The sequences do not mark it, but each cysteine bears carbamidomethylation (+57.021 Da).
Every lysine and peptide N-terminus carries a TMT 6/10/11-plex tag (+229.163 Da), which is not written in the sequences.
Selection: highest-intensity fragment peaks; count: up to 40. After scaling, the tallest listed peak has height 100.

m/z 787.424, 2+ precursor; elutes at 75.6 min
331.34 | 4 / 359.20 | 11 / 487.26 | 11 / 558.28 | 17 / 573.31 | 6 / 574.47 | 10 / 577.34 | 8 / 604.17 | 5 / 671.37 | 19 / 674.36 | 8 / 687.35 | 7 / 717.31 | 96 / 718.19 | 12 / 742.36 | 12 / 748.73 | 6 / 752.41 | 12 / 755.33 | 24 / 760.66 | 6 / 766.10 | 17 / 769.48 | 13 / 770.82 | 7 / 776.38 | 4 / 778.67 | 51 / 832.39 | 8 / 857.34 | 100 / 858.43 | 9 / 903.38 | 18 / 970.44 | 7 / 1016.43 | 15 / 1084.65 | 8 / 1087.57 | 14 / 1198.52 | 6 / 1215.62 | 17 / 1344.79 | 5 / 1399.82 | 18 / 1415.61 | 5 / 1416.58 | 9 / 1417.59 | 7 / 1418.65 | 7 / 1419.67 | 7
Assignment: EQALADLNSVER
Chance of being right: 99%
PTMs: only the fixed ones
Chemical formula: C63[13C]4H113N18[15N]O24
Matched intensity: 73%
Bond coverage: 9 of 11
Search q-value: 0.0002
Source protein: Transforming acidic coiled-coil-containing protein 1 (Tacc1, Q6Y685)
Marked peaks: 331.34 is a1, 359.20 is b1, 487.26 is b2, 558.28 is b3, 604.17 is y5, 671.37 is b4, 717.31 is y6, 718.19 is y6 iso1, 742.36 is b5, 778.67 is parent-H2O++, 832.39 is y7, 857.34 is b6, 858.43 is b6 iso1, 903.38 is y8, 970.44 is b7, 1016.43 is y9, 1084.65 is b8, 1087.57 is y10, 1198.52 is y11-NH3, 1215.62 is y11, 1399.82 is b11

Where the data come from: Taxonomy: Mus musculus. The proteins were cleaved with trypsin. MS/MS fragmentation: CID. Fragment m/z values are accurate only to about 0.5.